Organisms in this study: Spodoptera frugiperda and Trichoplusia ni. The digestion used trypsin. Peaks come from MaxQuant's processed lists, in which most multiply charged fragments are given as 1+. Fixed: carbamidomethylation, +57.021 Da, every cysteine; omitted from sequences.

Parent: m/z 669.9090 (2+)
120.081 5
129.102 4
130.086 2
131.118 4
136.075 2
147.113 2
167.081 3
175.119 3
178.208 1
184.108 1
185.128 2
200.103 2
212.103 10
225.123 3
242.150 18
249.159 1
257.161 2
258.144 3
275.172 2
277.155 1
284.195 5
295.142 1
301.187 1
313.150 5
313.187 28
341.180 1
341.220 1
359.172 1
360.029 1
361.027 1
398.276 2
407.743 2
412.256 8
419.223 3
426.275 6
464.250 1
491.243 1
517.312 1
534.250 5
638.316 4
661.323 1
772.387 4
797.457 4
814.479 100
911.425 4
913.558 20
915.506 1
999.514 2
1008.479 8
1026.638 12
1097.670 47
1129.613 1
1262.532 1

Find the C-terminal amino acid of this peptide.
It is arginine (R).

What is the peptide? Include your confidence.
IQALVPTVLTQR
Certainty: firm, 99%

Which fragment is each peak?
814.479,y7
1097.670,y10
313.187,b3
913.558,y8
242.150,b2
1026.638,y9
412.256,int(QALV)
426.275,b4
284.195,int(ALV)
797.457,y7-NH3
225.123,b2-NH3
175.119,y1
398.276,a4
407.743,y7++
185.128,int(AL)
200.103,int(QA)
517.312,y4

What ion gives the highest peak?
The m/z 814.479 peak is y7, meaning the last 7 residues (PTVLTQR), charge 1+.